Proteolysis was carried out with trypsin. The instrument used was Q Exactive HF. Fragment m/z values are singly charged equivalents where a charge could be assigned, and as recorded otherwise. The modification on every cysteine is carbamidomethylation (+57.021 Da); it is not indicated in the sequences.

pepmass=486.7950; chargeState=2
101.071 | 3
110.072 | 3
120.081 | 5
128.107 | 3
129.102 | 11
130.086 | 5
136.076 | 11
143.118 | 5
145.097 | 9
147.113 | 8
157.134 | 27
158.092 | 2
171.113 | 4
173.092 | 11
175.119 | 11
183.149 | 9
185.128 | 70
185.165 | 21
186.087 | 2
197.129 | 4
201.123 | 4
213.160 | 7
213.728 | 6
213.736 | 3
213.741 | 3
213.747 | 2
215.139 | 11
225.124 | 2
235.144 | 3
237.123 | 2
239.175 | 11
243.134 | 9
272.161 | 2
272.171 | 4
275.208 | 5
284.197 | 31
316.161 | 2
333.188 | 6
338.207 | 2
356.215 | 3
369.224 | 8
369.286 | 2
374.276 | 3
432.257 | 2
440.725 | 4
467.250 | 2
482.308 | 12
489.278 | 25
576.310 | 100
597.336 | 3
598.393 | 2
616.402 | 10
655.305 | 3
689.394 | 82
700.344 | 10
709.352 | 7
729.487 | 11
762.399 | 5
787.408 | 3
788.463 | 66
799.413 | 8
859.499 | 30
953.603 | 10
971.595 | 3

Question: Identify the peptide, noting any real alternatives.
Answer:
1) IAVISGVGTR - 99%

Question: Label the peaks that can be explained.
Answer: AV-CO internal = 143.118; a2 = 157.134; y1-NH3 = 158.092; AV internal = 171.113; y1 = 175.119; b2 = 185.128; VI-CO internal = 185.165; IS internal = 201.123; VI internal = 213.160; b3 = 284.197; y3-NH3 = 316.161; y3 = 333.188; y4 = 432.257; y5 = 489.278; y6 = 576.310; y7 = 689.394; y8 = 788.463; y9 = 859.499

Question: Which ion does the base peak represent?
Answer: m/z: 576.310 | Ion: y6 | Description: the last 6 residues (SGVGTR), charge 1+